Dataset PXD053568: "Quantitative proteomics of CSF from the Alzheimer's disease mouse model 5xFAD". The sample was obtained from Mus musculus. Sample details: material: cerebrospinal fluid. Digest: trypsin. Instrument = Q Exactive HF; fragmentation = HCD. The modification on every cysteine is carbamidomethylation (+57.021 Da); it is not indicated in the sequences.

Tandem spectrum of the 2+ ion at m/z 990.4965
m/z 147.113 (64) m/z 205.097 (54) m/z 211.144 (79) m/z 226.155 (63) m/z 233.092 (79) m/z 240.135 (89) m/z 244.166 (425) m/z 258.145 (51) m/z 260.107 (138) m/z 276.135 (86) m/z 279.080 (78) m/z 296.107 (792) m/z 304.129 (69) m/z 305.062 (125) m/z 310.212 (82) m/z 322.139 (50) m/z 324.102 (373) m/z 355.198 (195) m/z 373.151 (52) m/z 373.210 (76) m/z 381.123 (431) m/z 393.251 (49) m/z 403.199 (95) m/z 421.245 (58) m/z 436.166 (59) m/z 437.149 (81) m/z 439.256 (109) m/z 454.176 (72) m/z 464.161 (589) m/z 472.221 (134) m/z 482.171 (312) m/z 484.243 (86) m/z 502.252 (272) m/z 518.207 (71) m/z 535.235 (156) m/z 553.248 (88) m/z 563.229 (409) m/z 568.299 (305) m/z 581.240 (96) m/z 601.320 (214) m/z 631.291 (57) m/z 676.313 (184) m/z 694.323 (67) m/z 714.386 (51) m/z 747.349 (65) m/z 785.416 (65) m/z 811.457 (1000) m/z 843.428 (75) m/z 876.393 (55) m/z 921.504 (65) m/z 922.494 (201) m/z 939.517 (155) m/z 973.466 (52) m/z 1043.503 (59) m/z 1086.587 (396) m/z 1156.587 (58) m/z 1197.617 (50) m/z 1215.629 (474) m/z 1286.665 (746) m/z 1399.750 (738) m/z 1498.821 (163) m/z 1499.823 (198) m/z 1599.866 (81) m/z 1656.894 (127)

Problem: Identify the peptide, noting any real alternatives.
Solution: CYGTVLAEFQPLVEEPK - 99%

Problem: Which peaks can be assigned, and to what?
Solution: 147.113 y1, 211.144 PL internal, 226.155 y2-H2O, 240.135 GTV-H2O internal, 244.166 y2, 258.145 GTV internal, 276.135 FQ internal, 296.107 a2, 304.129 YGT-H2O internal, 310.212 PLV internal, 322.139 YGT internal, 324.102 b2, 355.198 y3-H2O, 373.210 y3, 381.123 b3, 439.256 PLVE internal, 454.176 a4, 464.161 b4-H2O, 482.171 b4, 484.243 y4-H2O, 502.252 y4, 553.248 a5, 563.229 b5-H2O, 568.299 PLVEE internal, 581.240 b5, 601.320 y5, 676.313 b6-H2O, 694.323 b6, 747.349 b7-H2O, 811.457 y7, 876.393 b8-H2O, 921.504 y8-H2O, 922.494 y8-NH3, 939.517 y8, 1086.587 y9, 1197.617 y10-H2O, 1215.629 y10, 1286.665 y11, 1399.750 y12, 1498.821 y13, 1499.823 y13 M+1, 1599.866 y14, 1656.894 y15

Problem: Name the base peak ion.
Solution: The peak at m/z 811.457 is the ion y7, which here means the last 7 residues (PLVEEPK), charge 1+.